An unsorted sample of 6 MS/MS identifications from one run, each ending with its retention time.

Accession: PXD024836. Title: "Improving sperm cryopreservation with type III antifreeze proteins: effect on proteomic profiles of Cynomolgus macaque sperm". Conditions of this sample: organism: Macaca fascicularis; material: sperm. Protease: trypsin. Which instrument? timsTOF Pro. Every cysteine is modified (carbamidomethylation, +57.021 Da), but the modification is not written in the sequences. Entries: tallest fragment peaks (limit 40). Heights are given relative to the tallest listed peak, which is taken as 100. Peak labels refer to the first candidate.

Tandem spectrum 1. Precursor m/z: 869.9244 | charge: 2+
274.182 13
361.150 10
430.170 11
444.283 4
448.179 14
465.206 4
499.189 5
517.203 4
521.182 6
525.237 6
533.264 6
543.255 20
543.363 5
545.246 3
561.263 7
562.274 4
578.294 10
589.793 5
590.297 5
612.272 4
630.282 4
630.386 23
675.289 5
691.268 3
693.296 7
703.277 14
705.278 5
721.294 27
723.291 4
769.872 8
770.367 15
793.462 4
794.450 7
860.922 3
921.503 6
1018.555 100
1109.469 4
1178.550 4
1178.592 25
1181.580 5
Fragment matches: 274.182 -> y2 +VR | 444.283 -> y4 +AV | 543.363 -> y5 +V | 630.386 -> y6 +S | 793.462 -> y7 +Y | 921.503 -> y8 +Q | 1018.555 -> y9 +P | 1178.592 -> y10 +C | 589.793 -> y10^2 | 769.872 -> y13^2 +CSL | 361.150 -> b3 +LSC | 448.179 -> b4 +S | 561.263 -> b5 +L | 721.294 -> b6 +C | 1109.469 -> b9 +PQY | 430.170 -> b4-H2O | 543.255 -> b5-H2O | 703.277 -> b6-H2O | 693.296 -> a6 | 860.922 -> prec-H2O^2 | 521.182 -> internal CSLC | 590.297 -> y10^2 iso1 | 770.367 -> y13^2 iso1
ID: LSCSLCPQYSVAVVR
Confidence: 99%
RT: 40.1 min

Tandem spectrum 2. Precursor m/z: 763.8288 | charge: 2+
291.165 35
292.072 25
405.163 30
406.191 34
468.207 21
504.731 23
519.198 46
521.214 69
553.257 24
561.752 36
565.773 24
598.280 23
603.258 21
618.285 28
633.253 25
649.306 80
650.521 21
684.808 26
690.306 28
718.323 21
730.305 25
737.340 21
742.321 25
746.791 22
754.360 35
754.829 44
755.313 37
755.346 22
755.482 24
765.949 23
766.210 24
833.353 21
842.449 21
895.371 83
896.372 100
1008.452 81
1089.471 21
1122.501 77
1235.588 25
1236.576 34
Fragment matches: 291.165 -> y3 +SGK | 406.191 -> y4 +D | 521.214 -> y5 +D | 649.306 -> y6 +K | 895.371 -> y8 +MD | 1008.452 -> y9 +L | 504.731 -> y9^2 | 1122.501 -> y10 +N | 561.752 -> y10^2 | 1235.588 -> y11 +I | 618.285 -> y11^2 | 292.072 -> b2 +CM | 405.163 -> b3 +I | 519.198 -> b4 +N | 754.829 -> prec-H2O^2 | 755.313 -> prec-NH3^2
ID: CMINLMDKDDSGK
Confidence: 99%
RT: 22.8 min

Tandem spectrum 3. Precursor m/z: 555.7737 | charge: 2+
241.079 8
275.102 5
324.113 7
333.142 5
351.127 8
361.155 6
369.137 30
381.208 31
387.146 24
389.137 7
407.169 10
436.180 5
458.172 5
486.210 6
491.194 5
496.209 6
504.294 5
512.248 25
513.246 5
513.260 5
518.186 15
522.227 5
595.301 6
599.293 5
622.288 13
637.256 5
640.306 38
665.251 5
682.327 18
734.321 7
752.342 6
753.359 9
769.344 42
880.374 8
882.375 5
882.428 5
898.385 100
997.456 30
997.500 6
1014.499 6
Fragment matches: 381.208 -> y3 +FSK | 512.248 -> y4 +M | 640.306 -> y5 +Q | 769.344 -> y6 +E | 898.385 -> y7 +E | 997.456 -> y8 +V | 599.293 -> b5 | 622.288 -> y5-H2O | 880.374 -> y7-H2O | 369.137 -> internal EEQ-H2O | 387.146 -> internal EEQ | 407.169 -> internal QMF | 486.210 -> internal VEEQ | 518.186 -> internal EEQM
ID: LVEEQMFSK
Confidence: 99%
RT: 22.9 min

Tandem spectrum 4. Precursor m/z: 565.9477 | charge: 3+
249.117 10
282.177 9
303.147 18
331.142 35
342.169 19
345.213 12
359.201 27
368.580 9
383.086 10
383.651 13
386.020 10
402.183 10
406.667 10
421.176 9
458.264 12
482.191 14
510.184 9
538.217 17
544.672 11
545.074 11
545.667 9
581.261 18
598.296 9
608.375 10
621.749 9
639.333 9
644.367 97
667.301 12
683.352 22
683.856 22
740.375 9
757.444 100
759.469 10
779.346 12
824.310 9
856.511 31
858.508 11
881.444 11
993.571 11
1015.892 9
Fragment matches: 359.201 -> y3 +PSR | 458.264 -> y4 +V | 644.367 -> y6 +SV | 757.444 -> y7 +L | 856.511 -> y8 +V | 993.571 -> y9 +H | 683.352 -> y13^2 | 331.142 -> b3 +CGL | 402.183 -> b4 +A | 342.169 -> y3-NH3 | 639.333 -> y12-NH3^2 | 303.147 -> a3 | 683.856 -> y13^2 iso1
ID: CGLAGEDHVLSVVPSR
Confidence: 99%
RT: 33.7 min

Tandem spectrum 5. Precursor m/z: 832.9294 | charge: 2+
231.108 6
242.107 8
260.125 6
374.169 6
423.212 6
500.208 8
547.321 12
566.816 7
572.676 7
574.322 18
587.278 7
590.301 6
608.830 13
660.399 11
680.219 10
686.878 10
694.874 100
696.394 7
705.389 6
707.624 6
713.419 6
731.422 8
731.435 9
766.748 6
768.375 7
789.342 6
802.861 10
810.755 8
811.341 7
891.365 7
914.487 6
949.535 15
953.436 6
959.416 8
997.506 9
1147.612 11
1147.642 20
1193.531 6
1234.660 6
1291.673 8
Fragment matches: 547.321 -> y5 | 660.399 -> y6 +L | 731.435 -> y7 +A | 949.535 -> y9 +FA | 1147.642 -> y11 +PT | 574.322 -> y11^2 | 1234.660 -> y12 +S | 694.874 -> y14^2 +PG | 374.169 -> b3 +EFP | 713.419 -> y7-H2O | 608.830 -> y12-H2O^2 | 500.208 -> b5-H2O | 587.278 -> internal PGSPTF
ID: EFPGSPTFAALTSIAR
Confidence: 99%
RT: 67.4 min

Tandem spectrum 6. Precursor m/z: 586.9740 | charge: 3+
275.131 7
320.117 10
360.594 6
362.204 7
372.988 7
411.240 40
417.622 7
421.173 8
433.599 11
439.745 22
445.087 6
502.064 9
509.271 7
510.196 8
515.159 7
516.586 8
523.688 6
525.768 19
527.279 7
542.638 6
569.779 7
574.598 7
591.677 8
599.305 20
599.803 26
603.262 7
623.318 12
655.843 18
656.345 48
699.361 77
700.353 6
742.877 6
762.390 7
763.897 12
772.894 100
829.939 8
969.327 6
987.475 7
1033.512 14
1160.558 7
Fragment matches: 411.240 -> y3 +VHR | 623.318 -> y5 +PD | 439.745 -> y7^2 +VR | 525.768 -> y9^2 +GD | 599.305 -> y10^2 +F | 655.843 -> y11^2 +L | 699.361 -> y12^2 +S | 772.894 -> y13^2 +F | 362.204 -> b3 +TLF | 762.390 -> y6-NH3 | 1033.512 -> y9-NH3 | 763.897 -> y13-H2O^2 | 599.803 -> y10^2 iso1
ID: TLFSLFGDVRPDVHR
Confidence: 99%
RT: 52.8 min